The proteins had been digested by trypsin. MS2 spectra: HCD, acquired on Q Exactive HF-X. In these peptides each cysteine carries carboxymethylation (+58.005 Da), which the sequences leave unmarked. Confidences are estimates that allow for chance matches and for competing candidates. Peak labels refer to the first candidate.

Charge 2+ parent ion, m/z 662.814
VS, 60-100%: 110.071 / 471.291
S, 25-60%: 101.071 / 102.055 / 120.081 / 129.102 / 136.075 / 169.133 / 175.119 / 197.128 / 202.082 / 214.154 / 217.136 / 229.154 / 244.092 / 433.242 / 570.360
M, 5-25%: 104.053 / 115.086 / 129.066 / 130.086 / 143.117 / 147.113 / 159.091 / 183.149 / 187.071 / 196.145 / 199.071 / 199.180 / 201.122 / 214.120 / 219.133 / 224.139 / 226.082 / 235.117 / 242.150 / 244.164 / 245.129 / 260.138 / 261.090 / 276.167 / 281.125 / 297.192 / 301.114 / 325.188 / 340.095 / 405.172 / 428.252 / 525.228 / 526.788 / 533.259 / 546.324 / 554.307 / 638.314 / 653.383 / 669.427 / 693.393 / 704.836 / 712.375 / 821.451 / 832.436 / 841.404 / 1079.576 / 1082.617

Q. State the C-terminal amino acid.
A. The residue is lysine (K).

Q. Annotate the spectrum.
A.
- 147.113: y1
- 433.242: y4
- 546.324: y5
- 693.393: y6
- 821.451: y7
- 244.092: b2
- 129.102: y1-H2O
- 130.086: y1-NH3
- 201.122: y2-NH3
- 226.082: b2-H2O
- 102.055: a1
- 101.071: imm(Q)
- 104.053: imm(M)
- 120.081: imm(F)

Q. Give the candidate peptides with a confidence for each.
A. ENMEQFISQAK, 0.99

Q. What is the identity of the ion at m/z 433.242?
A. Identity of m/z 433.242: y4 - the last 4 residues (SQAK), charge 1+.

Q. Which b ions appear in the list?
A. b2.

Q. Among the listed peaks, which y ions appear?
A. y1, y4, y5, y6 and y7.